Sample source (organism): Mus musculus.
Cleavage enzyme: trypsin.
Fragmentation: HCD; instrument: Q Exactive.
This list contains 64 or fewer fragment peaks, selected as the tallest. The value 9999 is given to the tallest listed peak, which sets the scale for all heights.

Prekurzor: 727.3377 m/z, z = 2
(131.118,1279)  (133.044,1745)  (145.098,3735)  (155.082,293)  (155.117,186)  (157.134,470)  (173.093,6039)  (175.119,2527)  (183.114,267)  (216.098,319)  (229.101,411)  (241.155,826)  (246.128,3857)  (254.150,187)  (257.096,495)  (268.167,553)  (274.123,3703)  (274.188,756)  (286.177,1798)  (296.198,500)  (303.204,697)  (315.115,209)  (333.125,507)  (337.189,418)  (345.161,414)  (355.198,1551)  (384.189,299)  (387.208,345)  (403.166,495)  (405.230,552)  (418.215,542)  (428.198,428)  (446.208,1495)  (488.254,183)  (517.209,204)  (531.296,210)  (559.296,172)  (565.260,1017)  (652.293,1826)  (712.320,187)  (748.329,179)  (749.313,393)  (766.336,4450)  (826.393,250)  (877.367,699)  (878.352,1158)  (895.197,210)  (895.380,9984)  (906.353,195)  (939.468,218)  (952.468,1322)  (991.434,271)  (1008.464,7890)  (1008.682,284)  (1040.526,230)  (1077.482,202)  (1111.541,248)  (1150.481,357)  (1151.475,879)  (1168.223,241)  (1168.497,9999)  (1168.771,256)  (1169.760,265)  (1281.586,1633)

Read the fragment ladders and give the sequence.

The precursor is at m/z 727.3377, its charge is 2+, and its neutral mass is 1452.661 Da.

We read the y series from the C-terminus, starting from water plus a proton (19.018):
y1 175.119: +156.101 = R
y2 274.188: +99.069 = V
y3 405.230: +131.042 = M
y4 565.260: +160.030 = C(+57.02)
y5 652.293: +87.033 = S
y6 766.336: +114.043 = N
y7 895.380: +129.044 = E
y8 1008.464: +113.084 = L/I
y9 1168.497: +160.033 = C(+57.02)
y10 1281.586: +113.089 = L/I
Difference between MH+ and the last y ion: 172.08 = perhaps A + T (order unknown)

The b ions, taken from the N-terminus, build up from a proton (1.007):
b2 173.093: +172.086 = perhaps A + T (order unknown)
b3 286.177: +113.084 = L/I
b4 446.208: +160.031 = C(+57.02)
b5 559.296: +113.088 = L/I

Partial sequence: [172.086]LC(+57.02)LENSC(+57.02)MVR. I and L are not distinguished.

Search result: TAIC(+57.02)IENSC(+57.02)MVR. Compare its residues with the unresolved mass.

The gap of 172.086 is TA, calculated 172.085.
Calculated mass 1452.652 Da; observed 1452.661 Da.

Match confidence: 99%
Fragment matches: [(175.119, "y1"), (274.188, "y2"), (405.230, "y3"), (565.260, "y4"), (652.293, "y5"), (766.336, "y6"), (895.380, "y7"), (1008.464, "y8"), (1168.497, "y9"), (1281.586, "y10"), (173.093, "b2"), (286.177, "b3"), (446.208, "b4"), (559.296, "b5"), (748.329, "y6-H2O"), (749.313, "y6-NH3"), (877.367, "y7-H2O"), (878.352, "y7-NH3"), (991.434, "y8-NH3"), (1150.481, "y9-H2O"), (1151.475, "y9-NH3"), (155.082, "b2-H2O"), (268.167, "b3-H2O"), (428.198, "b4-H2O"), (145.098, "a2"), (418.215, "a4"), (531.296, "a5"), (246.128, "int(IC(+57.02)-CO)"), (274.123, "int(IC(+57.02))"), (345.161, "int(AIC(+57.02))"), (387.208, "int(IC(+57.02)I)"), (403.166, "int(C(+57.02)IE)"), (517.209, "int(C(+57.02)IEN)"), (133.044, "imm. C(cam)")]